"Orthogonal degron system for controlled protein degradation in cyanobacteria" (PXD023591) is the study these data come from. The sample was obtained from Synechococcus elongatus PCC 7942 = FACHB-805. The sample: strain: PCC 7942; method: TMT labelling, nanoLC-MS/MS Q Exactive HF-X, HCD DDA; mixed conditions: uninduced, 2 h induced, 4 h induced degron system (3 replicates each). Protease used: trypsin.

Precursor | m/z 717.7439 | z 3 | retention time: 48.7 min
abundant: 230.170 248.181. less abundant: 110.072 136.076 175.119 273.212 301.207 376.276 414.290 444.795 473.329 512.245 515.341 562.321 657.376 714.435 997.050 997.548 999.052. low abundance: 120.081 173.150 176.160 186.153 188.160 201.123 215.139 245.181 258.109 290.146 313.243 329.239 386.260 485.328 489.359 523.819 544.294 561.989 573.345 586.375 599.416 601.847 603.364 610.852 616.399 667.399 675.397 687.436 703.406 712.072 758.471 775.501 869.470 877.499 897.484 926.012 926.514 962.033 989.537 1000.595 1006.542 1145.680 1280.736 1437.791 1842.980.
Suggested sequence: [TMT6plex]-ALTAQYEQELAATRK[TMT6plex] - 99%
Calculated monoisotopic mass: 2150.2101 Da; Error: -0.1 ppm; Explained intensity: 44%; Cleavages seen: 10 of 14; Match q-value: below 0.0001; Protein match: ATP synthase subunit b' (atpF2, Q31RF4)
Assigned peaks: 136.076 immonium Y, 230.170 cleaved tag, 273.212 a_1, 301.207 b_1, 376.276 y_1, 414.290 b_2, 444.795 y_6^2, 515.341 b_3, 573.345 y_8^2, 586.375 b_4, 616.399 y_3-17, 687.436 y_4-17, 712.072 prec-17^3, 714.435 b_5, 758.471 y_5-17, 775.501 y_5, 869.470 y_13^2, 877.499 b_6, 926.012 y_14^2, 926.514 y_14^2 isotope, 1000.595 y_7-17, 1006.542 b_7, 1145.680 y_8, 1437.791 y_10